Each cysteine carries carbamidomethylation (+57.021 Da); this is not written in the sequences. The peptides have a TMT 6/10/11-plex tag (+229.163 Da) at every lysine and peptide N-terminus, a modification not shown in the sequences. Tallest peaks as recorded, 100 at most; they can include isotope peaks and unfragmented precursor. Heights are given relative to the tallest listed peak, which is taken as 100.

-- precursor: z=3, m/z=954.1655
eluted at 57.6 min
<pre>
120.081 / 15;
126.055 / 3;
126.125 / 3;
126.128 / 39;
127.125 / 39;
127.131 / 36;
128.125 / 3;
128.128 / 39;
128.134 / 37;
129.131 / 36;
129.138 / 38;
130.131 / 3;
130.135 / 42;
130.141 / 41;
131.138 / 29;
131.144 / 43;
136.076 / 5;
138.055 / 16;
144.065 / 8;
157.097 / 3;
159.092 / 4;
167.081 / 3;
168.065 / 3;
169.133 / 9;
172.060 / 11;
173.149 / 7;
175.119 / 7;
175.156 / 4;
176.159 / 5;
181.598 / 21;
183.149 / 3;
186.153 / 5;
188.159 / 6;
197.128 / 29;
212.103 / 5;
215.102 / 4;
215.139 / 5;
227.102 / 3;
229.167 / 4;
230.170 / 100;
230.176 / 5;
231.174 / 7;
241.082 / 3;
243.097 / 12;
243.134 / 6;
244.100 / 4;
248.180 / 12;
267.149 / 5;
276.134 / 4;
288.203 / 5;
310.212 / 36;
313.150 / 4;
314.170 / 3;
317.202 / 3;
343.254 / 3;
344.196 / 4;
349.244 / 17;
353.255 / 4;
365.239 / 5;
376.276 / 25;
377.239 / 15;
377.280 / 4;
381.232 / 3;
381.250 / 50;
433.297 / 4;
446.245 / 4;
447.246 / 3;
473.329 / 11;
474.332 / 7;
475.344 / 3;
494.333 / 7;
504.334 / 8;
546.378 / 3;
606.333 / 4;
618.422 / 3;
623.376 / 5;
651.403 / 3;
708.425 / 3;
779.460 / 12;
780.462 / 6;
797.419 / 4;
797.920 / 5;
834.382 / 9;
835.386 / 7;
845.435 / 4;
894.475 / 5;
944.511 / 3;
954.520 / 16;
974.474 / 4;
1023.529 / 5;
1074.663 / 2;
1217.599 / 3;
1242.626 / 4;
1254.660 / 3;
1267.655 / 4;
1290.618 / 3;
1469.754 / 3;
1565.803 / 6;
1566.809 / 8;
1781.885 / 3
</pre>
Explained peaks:
* 120.081 = Imm-F
* 126.125 = tag reporter
* 126.128 = tag reporter
* 127.125 = tag reporter
* 127.131 = tag reporter
* 128.125 = tag reporter
* 128.128 = tag reporter
* 128.134 = tag reporter
* 129.131 = tag reporter
* 129.138 = tag reporter
* 130.131 = tag reporter
* 130.135 = tag reporter
* 130.141 = tag reporter
* 131.138 = tag reporter
* 131.144 = tag reporter
* 230.170 = whole tag
* 231.174 = whole tag isotope
* 349.244 = a1
* 376.276 = y1
* 377.239 = b1
* 377.280 = y1 isotope
* 504.334 = y2
* 651.403 = y3
* 708.425 = y4
* 779.460 = y5
* 780.462 = y5 isotope
* 797.419 = b9^2
* 797.920 = b9^2 isotope
* 845.435 = b5
* 974.474 = b6
* 1023.529 = y7
* 1242.626 = y17^2
* 1267.655 = y9
Assignment: FPNQEEFKDMIEDAGFQK (confident, 99%)
PTMs: only the fixed ones | Matched intensity: 59% | Bonds covered: 10 of 17 | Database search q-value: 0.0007 | Protein: 2-methoxy-6-polyprenyl-1,4-benzoquinol methylase, mitochondrial (Coq5, Q4G064) | Organism: Rattus norvegicus | Neutral mass: 2859.475 Da

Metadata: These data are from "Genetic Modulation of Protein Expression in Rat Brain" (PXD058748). The sample was taken from Rattus norvegicus. Experimental condition: material: whole brain. Proteins were proteolysed with trypsin. MS2 spectra: HCD, acquired on Orbitrap Fusion.